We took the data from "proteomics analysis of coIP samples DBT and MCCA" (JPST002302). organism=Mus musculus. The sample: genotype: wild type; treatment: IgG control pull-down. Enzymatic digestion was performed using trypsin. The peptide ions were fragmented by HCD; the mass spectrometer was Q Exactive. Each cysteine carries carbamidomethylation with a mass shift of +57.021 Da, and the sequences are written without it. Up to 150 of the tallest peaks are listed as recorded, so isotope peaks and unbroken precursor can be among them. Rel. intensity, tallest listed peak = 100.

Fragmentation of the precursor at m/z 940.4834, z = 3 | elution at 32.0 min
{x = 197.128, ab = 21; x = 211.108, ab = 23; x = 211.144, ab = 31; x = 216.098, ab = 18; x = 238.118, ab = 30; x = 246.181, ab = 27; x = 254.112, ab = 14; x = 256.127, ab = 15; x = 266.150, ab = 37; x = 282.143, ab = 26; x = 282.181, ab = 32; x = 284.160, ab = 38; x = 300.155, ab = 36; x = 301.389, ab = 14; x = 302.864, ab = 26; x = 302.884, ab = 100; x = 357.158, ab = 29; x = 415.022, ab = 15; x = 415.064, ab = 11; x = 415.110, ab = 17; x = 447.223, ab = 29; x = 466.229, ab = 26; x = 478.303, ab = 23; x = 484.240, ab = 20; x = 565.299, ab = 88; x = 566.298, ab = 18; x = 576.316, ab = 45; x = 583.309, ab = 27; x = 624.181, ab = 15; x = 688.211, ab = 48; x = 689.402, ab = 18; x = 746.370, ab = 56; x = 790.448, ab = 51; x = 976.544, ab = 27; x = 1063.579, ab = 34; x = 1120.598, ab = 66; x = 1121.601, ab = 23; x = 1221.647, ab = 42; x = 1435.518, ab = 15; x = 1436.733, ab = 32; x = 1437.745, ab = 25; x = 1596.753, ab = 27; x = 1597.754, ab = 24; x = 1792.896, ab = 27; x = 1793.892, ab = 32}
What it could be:
1. (+26)-TTAPSVYPLAPVCGGTTGSSVTLGCLVK: strong
Modifications: an acetaldehyde adduct on the N-terminus
Calculated monoisotopic mass: 2818.4245 Da
Mass error: +1.4 ppm
Share of listed intensity explained: 80%
Bonds covered: 15 of 27
Precursor neutral mass: 2818.428 Da
Residues whose order the peaks leave open: T1-A3, P4-S5, P8-A10, P11-V12, G14-T16, S20-V21, G24-L26, V27-K28
Peak labels: int(PV) (197.128); b2-H2O (211.108); int(PL) (211.144); int(GGT) (216.098); int(APS-H2O) (238.118); y2 (246.181); int(APS) (256.127); int(PSV-H2O) (266.150); b3-H2O (282.143); int(PLA) (282.181); int(PSV) (284.160); b3 (300.155); int(PVC) (357.158); int(PSVY) (447.223); b5-H2O (466.229); int(PLAPV) (478.303); b5 (484.240); b6-H2O (565.299); b6-H2O 13C (566.298); y5 (576.316); b6 (583.309); y6 (689.402); b7 (746.370); y7 (790.448); y9 (976.544); y10 (1063.579); y11 (1120.598); y11 13C (1121.601); y12 (1221.647); y15 (1436.733); y15 13C (1437.745); y16 (1596.753); y16 13C (1597.754); y18 (1792.896); y18 13C (1793.892)